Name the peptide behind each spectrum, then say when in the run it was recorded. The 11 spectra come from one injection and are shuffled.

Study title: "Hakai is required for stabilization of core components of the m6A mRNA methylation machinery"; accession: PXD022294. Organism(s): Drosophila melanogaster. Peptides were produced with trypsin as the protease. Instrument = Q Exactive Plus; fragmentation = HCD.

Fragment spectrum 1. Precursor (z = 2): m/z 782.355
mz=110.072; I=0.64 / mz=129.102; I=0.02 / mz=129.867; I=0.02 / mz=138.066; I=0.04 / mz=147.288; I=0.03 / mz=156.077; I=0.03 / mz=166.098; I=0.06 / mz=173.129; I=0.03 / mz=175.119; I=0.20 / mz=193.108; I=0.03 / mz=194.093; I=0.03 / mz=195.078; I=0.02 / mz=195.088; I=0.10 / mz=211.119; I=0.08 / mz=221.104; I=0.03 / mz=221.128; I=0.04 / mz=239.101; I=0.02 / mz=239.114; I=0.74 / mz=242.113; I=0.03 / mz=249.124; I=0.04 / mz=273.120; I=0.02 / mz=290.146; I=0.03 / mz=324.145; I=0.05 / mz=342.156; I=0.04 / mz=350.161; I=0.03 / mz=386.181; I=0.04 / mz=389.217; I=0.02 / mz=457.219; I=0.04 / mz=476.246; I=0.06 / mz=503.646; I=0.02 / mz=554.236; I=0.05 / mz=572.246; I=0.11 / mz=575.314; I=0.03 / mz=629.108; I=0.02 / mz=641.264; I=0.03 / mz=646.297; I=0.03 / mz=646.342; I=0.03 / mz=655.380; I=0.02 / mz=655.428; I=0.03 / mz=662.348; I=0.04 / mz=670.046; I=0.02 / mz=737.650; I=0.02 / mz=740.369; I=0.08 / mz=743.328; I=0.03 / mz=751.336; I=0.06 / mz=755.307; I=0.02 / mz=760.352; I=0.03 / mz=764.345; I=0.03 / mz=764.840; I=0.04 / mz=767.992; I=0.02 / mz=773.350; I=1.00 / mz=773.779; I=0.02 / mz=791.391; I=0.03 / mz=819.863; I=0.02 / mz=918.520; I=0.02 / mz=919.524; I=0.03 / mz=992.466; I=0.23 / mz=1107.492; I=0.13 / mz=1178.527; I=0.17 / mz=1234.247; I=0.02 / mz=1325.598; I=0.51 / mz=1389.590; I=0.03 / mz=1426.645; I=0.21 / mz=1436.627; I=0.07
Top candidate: HTFADSNESVSVDR
How sure: almost certain, 99%
Peak labels: 175.119 is y1 | 290.146 is y2 | 389.217 is y3 | 476.246 is y4 | 575.314 is y5 | 662.348 is y6 | 791.391 is y7 | 992.466 is y9 | 1107.492 is y10 | 1178.527 is y11 | 1325.598 is y12 | 1426.645 is y13 | 239.114 is b2 | 386.181 is b3 | 457.219 is b4 | 572.246 is b5 | 1389.590 is b13 | 273.120 is y2-17 | 221.104 is b2-18 | 554.236 is b5-18 | 641.264 is b6-18 | 755.307 is b7-18 | 211.119 is a2 | 773.350 is p-18^2+ | 221.128 is internal TF-28 | 249.124 is internal TF | 110.072 is imm(H)
Eluted at 65.6 min

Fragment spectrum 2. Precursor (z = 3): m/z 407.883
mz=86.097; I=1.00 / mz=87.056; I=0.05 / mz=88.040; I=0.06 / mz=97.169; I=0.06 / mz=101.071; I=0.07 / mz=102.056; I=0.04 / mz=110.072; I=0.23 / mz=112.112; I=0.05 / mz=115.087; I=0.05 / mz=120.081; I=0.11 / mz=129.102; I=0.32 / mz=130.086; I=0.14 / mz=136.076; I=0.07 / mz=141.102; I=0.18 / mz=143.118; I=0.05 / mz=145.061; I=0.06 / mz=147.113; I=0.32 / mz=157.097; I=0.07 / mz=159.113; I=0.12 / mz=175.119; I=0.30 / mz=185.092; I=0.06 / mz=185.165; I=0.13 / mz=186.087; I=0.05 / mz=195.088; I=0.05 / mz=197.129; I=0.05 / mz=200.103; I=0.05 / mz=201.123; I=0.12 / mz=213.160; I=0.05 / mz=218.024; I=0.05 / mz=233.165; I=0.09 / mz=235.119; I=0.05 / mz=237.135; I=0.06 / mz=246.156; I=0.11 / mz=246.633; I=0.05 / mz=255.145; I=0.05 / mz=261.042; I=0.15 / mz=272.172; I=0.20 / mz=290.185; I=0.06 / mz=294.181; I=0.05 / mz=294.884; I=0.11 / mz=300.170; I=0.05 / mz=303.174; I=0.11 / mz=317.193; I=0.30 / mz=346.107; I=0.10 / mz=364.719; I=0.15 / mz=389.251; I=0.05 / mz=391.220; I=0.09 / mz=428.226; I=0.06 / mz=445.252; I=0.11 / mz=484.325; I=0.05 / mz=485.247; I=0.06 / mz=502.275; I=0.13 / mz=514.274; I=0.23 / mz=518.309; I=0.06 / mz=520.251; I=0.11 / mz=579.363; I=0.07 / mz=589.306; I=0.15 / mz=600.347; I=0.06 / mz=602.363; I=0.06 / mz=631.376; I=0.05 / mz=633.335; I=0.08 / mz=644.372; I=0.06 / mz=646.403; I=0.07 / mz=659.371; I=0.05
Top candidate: DPHGLLSGQAAR
How sure: almost certain, 99%
Peak labels: 175.119 is y1 | 246.156 is y2 | 317.193 is y3 | 445.252 is y4 | 502.275 is y5 | 589.306 is y6 | 520.251 is b5 | 633.335 is b6 | 300.170 is y3-17 | 428.226 is y4-17 | 485.247 is y5-17 | 88.040 is a1 | 185.092 is a2 | 518.309 is internal PHGLL | 86.097 is imm(L/I) | 101.071 is imm(Q) | 110.072 is imm(H)
Eluted at 64.6 min

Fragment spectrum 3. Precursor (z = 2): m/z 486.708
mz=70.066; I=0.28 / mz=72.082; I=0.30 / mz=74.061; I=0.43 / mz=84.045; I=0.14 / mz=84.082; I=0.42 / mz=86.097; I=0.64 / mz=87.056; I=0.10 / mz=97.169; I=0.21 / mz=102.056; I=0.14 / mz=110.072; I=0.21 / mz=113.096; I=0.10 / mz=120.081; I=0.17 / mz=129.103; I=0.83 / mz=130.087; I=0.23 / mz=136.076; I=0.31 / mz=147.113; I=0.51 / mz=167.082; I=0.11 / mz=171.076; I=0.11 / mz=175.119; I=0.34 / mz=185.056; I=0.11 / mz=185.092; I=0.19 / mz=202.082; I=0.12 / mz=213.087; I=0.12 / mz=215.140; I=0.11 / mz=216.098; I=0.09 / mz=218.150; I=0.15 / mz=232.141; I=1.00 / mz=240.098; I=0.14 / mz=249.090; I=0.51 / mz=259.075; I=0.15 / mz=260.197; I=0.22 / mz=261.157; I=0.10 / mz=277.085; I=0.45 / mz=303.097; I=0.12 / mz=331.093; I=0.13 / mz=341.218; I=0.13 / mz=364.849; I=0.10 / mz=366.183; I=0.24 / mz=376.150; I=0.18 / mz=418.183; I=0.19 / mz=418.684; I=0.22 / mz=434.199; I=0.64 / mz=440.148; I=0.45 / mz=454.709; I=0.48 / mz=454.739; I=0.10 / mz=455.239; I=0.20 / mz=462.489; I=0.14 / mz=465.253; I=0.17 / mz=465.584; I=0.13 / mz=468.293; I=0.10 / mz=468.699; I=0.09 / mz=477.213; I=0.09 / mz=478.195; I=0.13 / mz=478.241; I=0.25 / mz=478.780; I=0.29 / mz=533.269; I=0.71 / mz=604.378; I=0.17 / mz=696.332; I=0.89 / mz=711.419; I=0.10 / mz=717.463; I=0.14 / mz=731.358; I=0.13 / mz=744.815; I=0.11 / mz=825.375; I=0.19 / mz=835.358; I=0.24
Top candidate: M(ox)EYVSDGR
How sure: almost certain, 99%
Peak labels: 175.119 is y1 | 232.141 is y2 | 434.199 is y4 | 533.269 is y5 | 696.332 is y6 | 825.375 is y7 | 277.085 is b2 | 440.148 is b3 | 213.087 is b2-64 | 259.075 is b2-18 | 376.150 is b3-64 | 249.090 is a2 | 454.709 is p-64^2+ | 478.195 is p-17^2+ | 72.082 is imm(V) | 84.045 is imm(E-18) | 102.056 is imm(E) | 136.076 is imm(Y)
Eluted at 31.3 min

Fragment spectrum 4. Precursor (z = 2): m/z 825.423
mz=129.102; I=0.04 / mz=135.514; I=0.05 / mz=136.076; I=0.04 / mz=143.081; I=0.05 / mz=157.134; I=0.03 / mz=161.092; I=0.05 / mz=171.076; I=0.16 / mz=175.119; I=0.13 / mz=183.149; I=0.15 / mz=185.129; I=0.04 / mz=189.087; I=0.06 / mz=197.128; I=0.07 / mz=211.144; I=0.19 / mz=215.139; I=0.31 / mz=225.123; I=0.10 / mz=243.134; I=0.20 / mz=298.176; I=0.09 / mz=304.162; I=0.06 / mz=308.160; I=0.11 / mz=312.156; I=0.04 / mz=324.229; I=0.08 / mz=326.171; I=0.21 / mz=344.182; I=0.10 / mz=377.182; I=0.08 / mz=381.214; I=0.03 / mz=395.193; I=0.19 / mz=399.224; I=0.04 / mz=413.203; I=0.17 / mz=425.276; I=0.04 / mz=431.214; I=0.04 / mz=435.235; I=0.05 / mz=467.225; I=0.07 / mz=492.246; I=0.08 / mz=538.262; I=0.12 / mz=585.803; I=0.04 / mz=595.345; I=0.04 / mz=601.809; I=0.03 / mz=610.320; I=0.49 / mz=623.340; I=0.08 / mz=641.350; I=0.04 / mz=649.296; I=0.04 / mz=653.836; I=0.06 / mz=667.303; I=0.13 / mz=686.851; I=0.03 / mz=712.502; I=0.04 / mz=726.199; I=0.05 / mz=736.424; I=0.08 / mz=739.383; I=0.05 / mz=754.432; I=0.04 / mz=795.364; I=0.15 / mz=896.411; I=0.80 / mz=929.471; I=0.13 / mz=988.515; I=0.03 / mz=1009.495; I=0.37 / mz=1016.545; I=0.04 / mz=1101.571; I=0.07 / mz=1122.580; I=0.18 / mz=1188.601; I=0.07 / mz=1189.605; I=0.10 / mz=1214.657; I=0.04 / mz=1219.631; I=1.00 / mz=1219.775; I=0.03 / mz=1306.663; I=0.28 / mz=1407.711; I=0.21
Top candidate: ELTSPLITQEAYER
How sure: almost certain, 99%
Peak labels: 175.119 is y1 | 304.162 is y2 | 467.225 is y3 | 538.262 is y4 | 667.303 is y5 | 795.364 is y6 | 896.411 is y7 | 1009.495 is y8 | 1122.580 is y9 | 1219.631 is y10 | 610.320 is y10^2+ | 1306.663 is y11 | 653.836 is y11^2+ | 1407.711 is y12 | 243.134 is b2 | 344.182 is b3 | 431.214 is b4 | 641.350 is b6 | 754.432 is b7 | 649.296 is y5-18 | 601.809 is y10-17^2+ | 225.123 is b2-18 | 326.171 is b3-18 | 413.203 is b4-18 | 623.340 is b6-18 | 736.424 is b7-18 | 215.139 is a2 | 161.092 is internal TS-28 | 171.076 is internal TS-18 | 183.149 is internal PL-28 | 189.087 is internal TS | 211.144 is internal PL | 298.176 is internal SPL | 324.229 is internal PLI | 399.224 is internal LTSP | 425.276 is internal PLIT | 136.076 is imm(Y)
Eluted at 131.8 min

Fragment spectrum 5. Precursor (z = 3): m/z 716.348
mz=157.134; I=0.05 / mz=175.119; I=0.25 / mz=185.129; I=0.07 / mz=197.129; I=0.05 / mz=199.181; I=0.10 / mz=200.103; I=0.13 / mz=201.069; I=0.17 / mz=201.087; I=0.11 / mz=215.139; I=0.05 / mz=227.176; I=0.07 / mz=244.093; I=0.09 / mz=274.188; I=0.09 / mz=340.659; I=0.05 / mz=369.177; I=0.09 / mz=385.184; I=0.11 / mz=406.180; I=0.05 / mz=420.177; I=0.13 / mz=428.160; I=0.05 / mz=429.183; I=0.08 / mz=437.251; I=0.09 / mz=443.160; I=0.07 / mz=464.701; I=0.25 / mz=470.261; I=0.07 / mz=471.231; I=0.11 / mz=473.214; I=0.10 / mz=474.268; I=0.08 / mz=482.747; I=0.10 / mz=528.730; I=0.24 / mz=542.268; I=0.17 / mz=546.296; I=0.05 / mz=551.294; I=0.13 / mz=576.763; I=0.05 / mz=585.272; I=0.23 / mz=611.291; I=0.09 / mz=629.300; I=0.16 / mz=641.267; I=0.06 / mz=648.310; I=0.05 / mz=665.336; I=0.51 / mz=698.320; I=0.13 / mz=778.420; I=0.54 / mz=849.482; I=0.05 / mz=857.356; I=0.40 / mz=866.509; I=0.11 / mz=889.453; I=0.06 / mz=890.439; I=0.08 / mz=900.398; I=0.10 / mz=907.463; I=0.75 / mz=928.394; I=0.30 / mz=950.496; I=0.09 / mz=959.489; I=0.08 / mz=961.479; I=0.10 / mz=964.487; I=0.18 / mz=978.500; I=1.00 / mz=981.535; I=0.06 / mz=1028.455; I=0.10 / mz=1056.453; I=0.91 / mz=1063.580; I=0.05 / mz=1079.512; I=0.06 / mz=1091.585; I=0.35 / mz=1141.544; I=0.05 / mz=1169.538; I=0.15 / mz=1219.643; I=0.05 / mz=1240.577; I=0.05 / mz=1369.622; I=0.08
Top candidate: NRAEASC(nem)AQLAELNNYVR
How sure: almost certain, 99%
Peak labels: 175.119 is y1 | 274.188 is y2 | 437.251 is y3 | 551.294 is y4 | 665.336 is y5 | 778.420 is y6 | 907.463 is y7 | 978.500 is y8 | 1091.585 is y9 | 546.296 is y9^2+ | 1219.643 is y10 | 471.231 is b4 | 542.268 is b5 | 629.300 is b6 | 857.356 is b7 | 429.183 is b7^2+ | 928.394 is b8 | 464.701 is b8^2+ | 1056.453 is b9 | 528.730 is b9^2+ | 1169.538 is b10 | 585.272 is b10^2+ | 1240.577 is b11 | 1369.622 is b12 | 648.310 is y5-17 | 889.453 is y7-18 | 890.439 is y7-17 | 961.479 is y8-17 | 611.291 is b6-18 | 420.177 is b7-18^2+ | 576.763 is b10-17^2+ | 900.398 is a8 | 1028.455 is a9 | 1141.544 is a10 | 157.134 is internal LA-28 | 185.129 is internal LA | 200.103 is internal AQ | 201.087 is internal AE | 428.160 is internal C(nem)AQ
Eluted at 154.6 min

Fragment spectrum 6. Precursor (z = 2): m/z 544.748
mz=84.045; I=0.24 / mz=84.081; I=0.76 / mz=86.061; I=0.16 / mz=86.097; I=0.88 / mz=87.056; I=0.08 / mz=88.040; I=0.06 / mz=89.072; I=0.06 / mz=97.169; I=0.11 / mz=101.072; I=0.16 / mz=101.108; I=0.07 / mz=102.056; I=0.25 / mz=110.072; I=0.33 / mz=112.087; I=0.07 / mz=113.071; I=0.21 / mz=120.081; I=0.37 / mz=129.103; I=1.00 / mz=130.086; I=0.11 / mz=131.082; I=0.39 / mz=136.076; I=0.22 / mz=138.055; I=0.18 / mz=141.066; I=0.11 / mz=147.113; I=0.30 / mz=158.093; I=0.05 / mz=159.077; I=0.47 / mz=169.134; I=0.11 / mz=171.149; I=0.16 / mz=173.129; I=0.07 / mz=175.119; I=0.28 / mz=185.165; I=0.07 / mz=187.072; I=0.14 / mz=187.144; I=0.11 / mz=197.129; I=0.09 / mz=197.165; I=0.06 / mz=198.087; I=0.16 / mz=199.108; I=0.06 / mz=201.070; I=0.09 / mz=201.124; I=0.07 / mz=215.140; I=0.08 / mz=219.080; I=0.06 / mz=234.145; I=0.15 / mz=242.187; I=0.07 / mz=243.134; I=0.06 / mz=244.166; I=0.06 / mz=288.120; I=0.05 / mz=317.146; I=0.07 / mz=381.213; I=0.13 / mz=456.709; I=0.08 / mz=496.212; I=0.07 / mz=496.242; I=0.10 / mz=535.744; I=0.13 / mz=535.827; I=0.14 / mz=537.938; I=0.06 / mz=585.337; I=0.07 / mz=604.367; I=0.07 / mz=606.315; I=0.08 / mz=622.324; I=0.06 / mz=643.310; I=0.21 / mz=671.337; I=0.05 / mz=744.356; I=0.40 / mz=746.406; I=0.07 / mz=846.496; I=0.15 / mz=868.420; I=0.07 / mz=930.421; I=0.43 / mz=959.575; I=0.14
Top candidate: GTGETFDFSK
How sure: almost certain, 99%
Peak labels: 147.113 is y1 | 234.145 is y2 | 381.213 is y3 | 496.242 is y4 | 643.310 is y5 | 744.356 is y6 | 930.421 is y8 | 159.077 is b2 | 129.103 is y1-18 | 130.086 is y1-17 | 456.709 is y8-18^2+ | 141.066 is b2-18 | 198.087 is b3-18 | 131.082 is a2 | 535.744 is p-18^2+ | 288.120 is internal TGE | 84.045 is imm(E-18) | 84.081 is imm(K-17) | 88.040 is imm(D) | 101.108 is imm(K) | 102.056 is imm(E) | 120.081 is imm(F)
Eluted at 89.3 min

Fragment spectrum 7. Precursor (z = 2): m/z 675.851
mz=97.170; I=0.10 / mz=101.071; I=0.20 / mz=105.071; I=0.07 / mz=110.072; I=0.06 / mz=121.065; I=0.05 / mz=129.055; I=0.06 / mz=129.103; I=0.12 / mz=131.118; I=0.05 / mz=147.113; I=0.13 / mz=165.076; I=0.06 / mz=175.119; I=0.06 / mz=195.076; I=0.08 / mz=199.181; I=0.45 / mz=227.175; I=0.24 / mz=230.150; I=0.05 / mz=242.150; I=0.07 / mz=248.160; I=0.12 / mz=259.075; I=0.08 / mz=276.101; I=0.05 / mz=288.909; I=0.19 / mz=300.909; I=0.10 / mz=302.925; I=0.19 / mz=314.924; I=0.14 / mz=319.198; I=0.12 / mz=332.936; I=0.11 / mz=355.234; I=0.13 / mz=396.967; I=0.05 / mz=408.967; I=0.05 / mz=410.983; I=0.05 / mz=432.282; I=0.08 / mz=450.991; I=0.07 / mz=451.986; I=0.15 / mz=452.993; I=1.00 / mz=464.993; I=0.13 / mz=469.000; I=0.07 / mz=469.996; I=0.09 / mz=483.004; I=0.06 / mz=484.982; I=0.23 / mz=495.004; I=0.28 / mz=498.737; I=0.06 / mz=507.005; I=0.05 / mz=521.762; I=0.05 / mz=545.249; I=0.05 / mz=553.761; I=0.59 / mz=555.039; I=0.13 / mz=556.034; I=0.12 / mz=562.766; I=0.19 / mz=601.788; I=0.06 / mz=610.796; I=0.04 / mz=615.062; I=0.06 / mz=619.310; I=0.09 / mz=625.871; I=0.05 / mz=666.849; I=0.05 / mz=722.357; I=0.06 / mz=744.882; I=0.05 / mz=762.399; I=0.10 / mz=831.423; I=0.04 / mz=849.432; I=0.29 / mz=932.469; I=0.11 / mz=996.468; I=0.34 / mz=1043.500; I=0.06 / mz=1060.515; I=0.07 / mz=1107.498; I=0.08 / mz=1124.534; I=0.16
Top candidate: ILQM(ox)SSNELATK
How sure: almost certain, 99%
Peak labels: 147.113 is y1 | 248.160 is y2 | 319.198 is y3 | 432.282 is y4 | 762.399 is y7 | 849.432 is y8 | 996.468 is y9 | 498.737 is y9^2+ | 1124.534 is y10 | 562.766 is y10^2+ | 619.310 is y11^2+ | 227.175 is b2 | 355.234 is b3 | 129.103 is y1-18 | 230.150 is y2-18 | 831.423 is y8-18 | 932.469 is y9-64 | 1107.498 is y10-17 | 553.761 is y10-18^2+ | 610.796 is y11-17^2+ | 199.181 is a2 | 666.849 is p-18^2+ | 242.150 is internal LQ | 276.101 is internal QM(ox) | 101.071 is imm(Q)
Eluted at 67.7 min

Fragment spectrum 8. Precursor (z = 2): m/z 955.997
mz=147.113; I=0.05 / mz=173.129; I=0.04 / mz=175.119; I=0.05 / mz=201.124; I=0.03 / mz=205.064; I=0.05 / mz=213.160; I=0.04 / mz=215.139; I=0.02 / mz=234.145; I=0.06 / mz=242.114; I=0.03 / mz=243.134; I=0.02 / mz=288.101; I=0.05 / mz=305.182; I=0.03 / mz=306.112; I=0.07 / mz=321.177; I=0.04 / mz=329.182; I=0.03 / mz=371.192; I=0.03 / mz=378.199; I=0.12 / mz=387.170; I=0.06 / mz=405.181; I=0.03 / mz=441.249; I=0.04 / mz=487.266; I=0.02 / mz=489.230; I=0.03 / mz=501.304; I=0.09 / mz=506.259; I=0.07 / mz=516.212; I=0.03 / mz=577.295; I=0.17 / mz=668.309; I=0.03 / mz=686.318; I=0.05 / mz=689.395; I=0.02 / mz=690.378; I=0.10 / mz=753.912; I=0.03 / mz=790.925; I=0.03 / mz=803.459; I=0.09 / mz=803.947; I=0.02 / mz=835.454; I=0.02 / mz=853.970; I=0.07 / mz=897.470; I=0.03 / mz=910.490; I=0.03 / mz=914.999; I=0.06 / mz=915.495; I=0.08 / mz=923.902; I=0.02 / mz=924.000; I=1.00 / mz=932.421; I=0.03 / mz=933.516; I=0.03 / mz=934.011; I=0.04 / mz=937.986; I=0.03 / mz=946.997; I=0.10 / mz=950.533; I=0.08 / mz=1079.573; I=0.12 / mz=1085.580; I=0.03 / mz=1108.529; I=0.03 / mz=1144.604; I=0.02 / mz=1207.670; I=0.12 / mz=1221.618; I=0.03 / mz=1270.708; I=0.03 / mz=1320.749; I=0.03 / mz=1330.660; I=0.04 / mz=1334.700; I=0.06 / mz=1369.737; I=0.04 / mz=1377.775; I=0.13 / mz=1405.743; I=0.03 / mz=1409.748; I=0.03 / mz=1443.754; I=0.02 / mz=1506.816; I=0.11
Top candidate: GM(ox)TVEGLKEFIIAQGSSK
How sure: almost certain, 99%
Peak labels: 147.113 is y1 | 234.145 is y2 | 321.177 is y3 | 378.199 is y4 | 506.259 is y5 | 577.295 is y6 | 690.378 is y7 | 803.459 is y8 | 950.533 is y9 | 1079.573 is y10 | 1207.670 is y11 | 1320.749 is y12 | 1377.775 is y13 | 689.395 is y13^2+ | 1506.816 is y14 | 753.912 is y14^2+ | 853.970 is y16^2+ | 205.064 is b2 | 306.112 is b3 | 405.181 is b4 | 1108.529 is b10 | 1221.618 is b11 | 1334.700 is b12 | 1405.743 is b13 | 489.230 is y5-17 | 242.114 is b3-64 | 288.101 is b3-18 | 387.170 is b4-18 | 516.212 is b5-18 | 686.318 is b7-18 | 897.470 is b9-64 | 1270.708 is b12-64 | 924.000 is p-64^2+ | 946.997 is p-18^2+ | 173.129 is internal TV-28 | 201.124 is internal TV
Eluted at 153.4 min

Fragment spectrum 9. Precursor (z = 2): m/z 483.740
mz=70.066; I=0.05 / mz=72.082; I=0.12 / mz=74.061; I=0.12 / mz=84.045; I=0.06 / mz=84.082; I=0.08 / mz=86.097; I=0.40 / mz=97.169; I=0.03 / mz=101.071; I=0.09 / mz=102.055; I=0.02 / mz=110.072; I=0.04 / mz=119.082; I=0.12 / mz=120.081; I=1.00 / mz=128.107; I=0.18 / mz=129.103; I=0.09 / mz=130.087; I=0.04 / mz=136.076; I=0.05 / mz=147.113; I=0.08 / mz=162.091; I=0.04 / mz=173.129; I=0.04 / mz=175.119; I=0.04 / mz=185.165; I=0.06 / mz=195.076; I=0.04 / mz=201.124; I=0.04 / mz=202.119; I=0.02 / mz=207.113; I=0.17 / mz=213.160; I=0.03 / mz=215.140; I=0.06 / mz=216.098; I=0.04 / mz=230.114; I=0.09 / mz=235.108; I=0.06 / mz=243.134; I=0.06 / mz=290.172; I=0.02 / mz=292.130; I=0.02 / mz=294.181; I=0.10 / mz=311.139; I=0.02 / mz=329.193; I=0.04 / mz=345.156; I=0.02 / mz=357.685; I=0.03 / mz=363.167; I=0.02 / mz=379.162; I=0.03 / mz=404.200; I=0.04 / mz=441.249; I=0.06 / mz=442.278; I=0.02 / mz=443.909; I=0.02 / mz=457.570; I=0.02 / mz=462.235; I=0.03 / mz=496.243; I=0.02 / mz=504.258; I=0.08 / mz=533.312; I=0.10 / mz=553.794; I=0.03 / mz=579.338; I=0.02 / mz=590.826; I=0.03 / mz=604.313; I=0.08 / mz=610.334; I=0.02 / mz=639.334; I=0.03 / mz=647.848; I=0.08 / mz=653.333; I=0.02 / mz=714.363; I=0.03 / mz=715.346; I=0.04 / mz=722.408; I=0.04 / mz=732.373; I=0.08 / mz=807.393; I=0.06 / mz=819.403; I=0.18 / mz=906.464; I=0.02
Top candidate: FSQYFFK
How sure: almost certain, 99%
Peak labels: 147.113 is y1 | 294.181 is y2 | 441.249 is y3 | 604.313 is y4 | 732.373 is y5 | 819.403 is y6 | 235.108 is b2 | 363.167 is b3 | 129.103 is y1-18 | 130.087 is y1-17 | 715.346 is y5-17 | 345.156 is b3-18 | 207.113 is a2 | 216.098 is internal SQ | 292.130 is internal QY | 311.139 is internal YF | 379.162 is internal SQY | 84.045 is imm(Q-17) | 84.082 is imm(K-17) | 101.071 is imm(Q) | 120.081 is imm(F) | 136.076 is imm(Y)
Eluted at 125.2 min

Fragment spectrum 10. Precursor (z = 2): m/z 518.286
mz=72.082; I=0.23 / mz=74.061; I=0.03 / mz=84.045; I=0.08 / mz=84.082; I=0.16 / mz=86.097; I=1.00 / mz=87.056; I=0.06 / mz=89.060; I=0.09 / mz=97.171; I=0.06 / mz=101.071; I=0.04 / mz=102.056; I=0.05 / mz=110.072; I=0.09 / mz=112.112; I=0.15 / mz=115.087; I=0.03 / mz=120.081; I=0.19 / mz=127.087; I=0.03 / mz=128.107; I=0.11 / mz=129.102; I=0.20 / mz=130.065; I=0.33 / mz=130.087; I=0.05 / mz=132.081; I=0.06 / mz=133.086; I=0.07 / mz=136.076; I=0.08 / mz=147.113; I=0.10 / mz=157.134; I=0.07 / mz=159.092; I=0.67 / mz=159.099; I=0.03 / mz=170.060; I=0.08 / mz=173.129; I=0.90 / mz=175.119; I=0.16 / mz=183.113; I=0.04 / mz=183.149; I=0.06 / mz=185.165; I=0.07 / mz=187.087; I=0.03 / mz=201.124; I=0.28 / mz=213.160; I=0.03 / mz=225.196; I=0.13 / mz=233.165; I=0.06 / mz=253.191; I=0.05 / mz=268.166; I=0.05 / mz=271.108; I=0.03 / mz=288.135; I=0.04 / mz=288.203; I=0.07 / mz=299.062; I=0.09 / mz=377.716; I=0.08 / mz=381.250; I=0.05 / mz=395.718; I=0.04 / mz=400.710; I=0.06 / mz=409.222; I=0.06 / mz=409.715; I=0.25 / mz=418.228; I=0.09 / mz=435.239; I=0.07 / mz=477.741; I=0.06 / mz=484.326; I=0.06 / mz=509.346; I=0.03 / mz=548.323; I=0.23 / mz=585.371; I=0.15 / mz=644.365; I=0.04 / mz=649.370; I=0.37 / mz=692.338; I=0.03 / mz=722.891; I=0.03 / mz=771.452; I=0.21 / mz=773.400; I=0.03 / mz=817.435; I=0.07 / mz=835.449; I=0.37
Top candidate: SLWTLM(ox)IR
How sure: almost certain, 99%
Peak labels: 175.119 is y1 | 288.203 is y2 | 435.239 is y3 | 548.323 is y4 | 649.370 is y5 | 835.449 is y6 | 418.228 is y6^2+ | 201.124 is b2 | 484.326 is y4-64 | 585.371 is y5-64 | 771.452 is y6-64 | 817.435 is y6-18 | 409.222 is y6-18^2+ | 409.715 is y6-17^2+ | 183.113 is b2-18 | 173.129 is a2 | 288.135 is internal WT | 74.061 is imm(T) | 86.097 is imm(L/I) | 159.092 is imm(W)
Eluted at 161.4 min

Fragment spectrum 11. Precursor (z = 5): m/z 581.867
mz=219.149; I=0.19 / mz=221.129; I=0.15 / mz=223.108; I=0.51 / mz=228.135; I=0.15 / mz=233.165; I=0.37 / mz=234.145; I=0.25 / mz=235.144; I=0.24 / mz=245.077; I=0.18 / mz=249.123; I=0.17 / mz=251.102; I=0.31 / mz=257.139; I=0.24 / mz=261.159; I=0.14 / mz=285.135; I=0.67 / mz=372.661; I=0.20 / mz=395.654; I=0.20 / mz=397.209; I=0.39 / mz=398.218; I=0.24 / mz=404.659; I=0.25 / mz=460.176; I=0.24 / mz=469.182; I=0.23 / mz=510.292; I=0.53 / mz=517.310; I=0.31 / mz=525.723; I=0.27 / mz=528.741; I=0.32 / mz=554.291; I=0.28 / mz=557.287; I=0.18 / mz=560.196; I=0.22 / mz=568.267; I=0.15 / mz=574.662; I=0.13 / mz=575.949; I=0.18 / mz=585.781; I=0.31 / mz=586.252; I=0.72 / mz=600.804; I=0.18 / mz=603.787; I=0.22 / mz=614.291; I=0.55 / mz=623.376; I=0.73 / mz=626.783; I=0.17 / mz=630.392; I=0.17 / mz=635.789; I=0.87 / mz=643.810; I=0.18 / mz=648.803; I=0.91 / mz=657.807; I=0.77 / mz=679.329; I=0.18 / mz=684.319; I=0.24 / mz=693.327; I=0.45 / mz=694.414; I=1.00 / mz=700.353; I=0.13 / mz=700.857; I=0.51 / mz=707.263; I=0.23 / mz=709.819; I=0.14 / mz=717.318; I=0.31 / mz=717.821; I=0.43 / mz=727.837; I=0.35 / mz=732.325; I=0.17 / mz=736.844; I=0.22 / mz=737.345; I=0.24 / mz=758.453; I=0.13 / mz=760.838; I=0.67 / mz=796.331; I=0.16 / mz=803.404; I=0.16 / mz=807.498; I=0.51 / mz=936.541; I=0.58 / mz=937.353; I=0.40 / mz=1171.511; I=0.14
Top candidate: HFLVEDRGTDGSASYVDFLC(nem)HM(ox)HK
How sure: almost certain, 99%
Peak labels: 568.267 is y4 | 796.331 is y5 | 528.741 is y7^2+ | 1171.511 is y8 | 586.252 is y8^2+ | 635.789 is y9^2+ | 717.318 is y10^2+ | 760.838 is y11^2+ | 285.135 is b2 | 398.218 is b3 | 585.781 is b10^2+ | 614.291 is b11^2+ | 657.807 is b12^2+ | 693.327 is b13^2+ | 736.844 is b14^2+ | 732.325 is y5-64 | 603.787 is y9-64^2+ | 626.783 is y9-18^2+ | 648.803 is b12-18^2+ | 684.319 is b13-18^2+ | 727.837 is b14-18^2+ | 257.139 is a2 | 223.108 is internal SY-28 | 233.165 is internal FL-28 | 245.077 is internal ED | 251.102 is internal SY | 261.159 is internal FL | 717.821 is y10^2+ isotope | 737.345 is b14^2+ isotope
Eluted at 154.4 min